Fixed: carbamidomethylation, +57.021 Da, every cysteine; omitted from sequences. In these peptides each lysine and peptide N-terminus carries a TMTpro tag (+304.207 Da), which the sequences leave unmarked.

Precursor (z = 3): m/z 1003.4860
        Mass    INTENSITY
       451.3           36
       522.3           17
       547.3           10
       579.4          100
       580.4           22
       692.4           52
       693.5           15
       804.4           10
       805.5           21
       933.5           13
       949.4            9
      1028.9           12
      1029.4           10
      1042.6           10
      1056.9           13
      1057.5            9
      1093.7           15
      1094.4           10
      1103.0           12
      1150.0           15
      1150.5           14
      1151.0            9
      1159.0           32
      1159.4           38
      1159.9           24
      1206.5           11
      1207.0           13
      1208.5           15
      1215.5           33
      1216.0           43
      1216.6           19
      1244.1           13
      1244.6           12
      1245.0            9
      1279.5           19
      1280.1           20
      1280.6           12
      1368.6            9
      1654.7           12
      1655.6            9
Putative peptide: LEAGEECDCGTQQNCFLLGAK - 0.99
Monoisotopic mass: 3007.4335 Da; Matched intensity: 67%; Neutral mass: 3007.436 Da
Assignments: y1 (451.3) | y2 (522.3) | b2 (547.3) | y3 (579.4) | y3 M+1 (580.4) | y4 (692.4) | y4 M+1 (693.5) | b5 (804.4) | y5 (805.5) | b6 (933.5) | b15^2+ (1028.9) | b16-18^2+ or b7 (1093.7) | y16^2+ or b16^2+ (1103.0) | b17-18^2+ (1150.0) | b17^2+ (1159.4) | b18-18^2+ (1206.5) | b8 (1208.5) | b18^2+ (1216.0) | b19^2+ (1244.1) | b20^2+ (1279.5) | b9 (1368.6) | b12 (1654.7) | b12 M+1 (1655.6)

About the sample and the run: The specimen is from Macaca mulatta. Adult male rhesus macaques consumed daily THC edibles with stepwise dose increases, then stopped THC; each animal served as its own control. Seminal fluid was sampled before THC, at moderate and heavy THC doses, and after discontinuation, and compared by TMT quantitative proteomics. Recorded for this sample: run type: fraction series; material: seminal fluid; mixed conditions: pre-THC, moderate THC, heavy THC and post-discontinuation samples plus pooled reference. The proteins were cleaved with trypsin. Instrument | Orbitrap Fusion. Expect fragment mass errors of up to 0.5 m/z.